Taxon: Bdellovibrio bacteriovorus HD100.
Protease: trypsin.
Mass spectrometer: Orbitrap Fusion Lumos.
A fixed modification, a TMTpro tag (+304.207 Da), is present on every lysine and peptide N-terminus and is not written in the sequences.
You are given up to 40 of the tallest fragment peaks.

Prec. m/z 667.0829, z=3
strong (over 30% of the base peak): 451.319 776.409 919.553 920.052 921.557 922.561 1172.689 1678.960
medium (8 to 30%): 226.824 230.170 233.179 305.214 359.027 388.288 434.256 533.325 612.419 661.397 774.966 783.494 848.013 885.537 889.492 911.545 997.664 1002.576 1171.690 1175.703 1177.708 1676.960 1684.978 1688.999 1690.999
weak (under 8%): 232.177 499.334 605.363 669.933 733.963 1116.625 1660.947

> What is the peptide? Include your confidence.
EVQDLLNKK 99%

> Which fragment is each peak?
{"776.409": "b4", "451.319": "y1", "434.256": "b1", "305.214": "whole tag", "889.492": "b5", "612.419": "y5^2", "533.325": "b2", "1002.576": "b6", "774.966": "b8^2", "783.494": "y8^2", "997.664": "y3", "733.963": "y7^2", "499.334": "y3^2", "669.933": "y6^2", "1116.625": "b7"}

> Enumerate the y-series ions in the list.
y1, y3, y5, y6, y7 and y8.

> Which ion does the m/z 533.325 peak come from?
The peak at m/z 533.325 is assigned to b2, which represents the first 2 residues (EV), charge 1+.

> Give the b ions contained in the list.
b1, b2, b4, b5, b6, b7 and b8.

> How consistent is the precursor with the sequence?
Using the theoretical m/z of 667.0838, one obtains an error of -1.3 ppm.